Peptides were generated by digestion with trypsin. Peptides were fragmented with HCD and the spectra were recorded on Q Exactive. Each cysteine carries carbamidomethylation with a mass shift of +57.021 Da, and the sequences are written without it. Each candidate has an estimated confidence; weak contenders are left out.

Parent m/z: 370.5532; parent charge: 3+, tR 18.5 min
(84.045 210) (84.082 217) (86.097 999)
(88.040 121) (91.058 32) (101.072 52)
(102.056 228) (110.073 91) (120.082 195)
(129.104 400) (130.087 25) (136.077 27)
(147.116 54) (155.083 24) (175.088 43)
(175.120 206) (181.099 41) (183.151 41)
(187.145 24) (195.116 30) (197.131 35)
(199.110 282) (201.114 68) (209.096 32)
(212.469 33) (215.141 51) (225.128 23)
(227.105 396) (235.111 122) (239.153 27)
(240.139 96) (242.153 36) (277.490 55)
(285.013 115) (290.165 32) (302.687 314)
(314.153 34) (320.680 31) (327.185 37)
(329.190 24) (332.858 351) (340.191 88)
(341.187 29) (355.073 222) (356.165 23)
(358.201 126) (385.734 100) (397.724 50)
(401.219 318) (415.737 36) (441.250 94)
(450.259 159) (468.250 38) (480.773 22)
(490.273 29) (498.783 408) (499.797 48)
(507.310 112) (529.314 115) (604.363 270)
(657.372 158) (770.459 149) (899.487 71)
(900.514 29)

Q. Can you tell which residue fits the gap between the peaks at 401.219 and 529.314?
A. The residue mass of lysine (K) is 128.095, which matches the gap of 128.095.

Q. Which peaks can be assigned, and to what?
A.
m/z 175.120: y(1)
m/z 401.219: y(3)
m/z 201.114: y(3)²⁺
m/z 529.314: y(4)
m/z 657.372: y(5)
m/z 329.190: y(5)²⁺
m/z 770.459: y(6)
m/z 385.734: y(6)²⁺
m/z 450.259: y(7)²⁺
m/z 498.783: y(8)²⁺
m/z 332.858: y(8)³⁺
m/z 340.191: b(3)
m/z 320.680: y(5)-NH3²⁺
m/z 441.250: y(7)-H2O²⁺
m/z 490.273: y(8)-NH3²⁺
m/z 183.151: a(2)
m/z 468.250: int. PEIQ
m/z 84.045: Imm-E-H2O
m/z 84.082: Imm-K-NH3
m/z 86.097: Imm-L/I
m/z 101.072: Imm-Q
m/z 102.056: Imm-E

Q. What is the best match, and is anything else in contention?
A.
1. LPEIQKPER (almost certain)